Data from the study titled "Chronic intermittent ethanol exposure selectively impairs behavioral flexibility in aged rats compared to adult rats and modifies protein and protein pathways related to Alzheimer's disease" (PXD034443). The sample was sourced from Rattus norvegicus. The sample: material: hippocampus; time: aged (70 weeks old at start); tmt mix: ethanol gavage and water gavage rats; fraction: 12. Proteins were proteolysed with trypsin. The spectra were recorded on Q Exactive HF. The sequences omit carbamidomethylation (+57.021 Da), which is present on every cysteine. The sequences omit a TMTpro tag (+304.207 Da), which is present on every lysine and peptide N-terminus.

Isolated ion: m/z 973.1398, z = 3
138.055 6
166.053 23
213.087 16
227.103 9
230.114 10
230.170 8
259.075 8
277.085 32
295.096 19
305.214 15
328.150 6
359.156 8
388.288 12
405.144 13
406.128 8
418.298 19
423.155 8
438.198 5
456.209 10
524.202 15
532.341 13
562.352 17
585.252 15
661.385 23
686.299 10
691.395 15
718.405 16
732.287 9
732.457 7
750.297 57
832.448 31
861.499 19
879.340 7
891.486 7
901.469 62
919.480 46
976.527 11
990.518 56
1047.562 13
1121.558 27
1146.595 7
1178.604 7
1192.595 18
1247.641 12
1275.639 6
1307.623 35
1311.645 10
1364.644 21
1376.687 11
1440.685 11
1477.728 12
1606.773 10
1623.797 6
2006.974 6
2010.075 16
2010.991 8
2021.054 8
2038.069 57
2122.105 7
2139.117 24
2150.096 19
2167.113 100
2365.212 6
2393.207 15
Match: LNEGNSAMAN(deam)GIEKEPETQEM(ox)
Estimated probability: 0.99
PTMs: deamidation on N10 and oxidation on M21 | Formula: C108[13C]14H199N27[15N]4O46S2 | Matched intensity: 68% | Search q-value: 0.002 | Neutral mass: 2916.398 Da | Residues whose order the peaks leave open: P16-E17
Assignments: 901.469 b6-H2O, 750.297 y6, 990.518 b7, 919.480 b6, 1307.623 b10, 277.085 y2-H2O, 832.448 b5, 1121.558 b8, 166.053 y1, 661.385 b3, 1364.644 b11, 2150.096 b15-H2O, 295.096 y2, 418.298 b1, 1192.595 b9, 562.352 internal EK, 718.405 b4, 691.395 internal EKE, 524.202 y4, 585.252 internal PETQE, 305.214 cleaved tag, 532.341 b2, 405.144 y3-H2O, 1247.641 y8-CH4SO, 1477.728 b12, 1376.687 b20^2, 1440.685 y9, 1606.773 b13, 456.209 internal PETQ, 230.114 internal TQ, 686.299 y6-CH4SO, 1311.645 y8, 732.287 y6-H2O, 227.103 internal EP, 359.156 y3-CH4SO, 2021.054 b14-H2O, 423.155 y3, 406.128 y3-NH3, 891.486 a6, 879.340 y7, 732.457 internal GIEK, 328.150 internal PET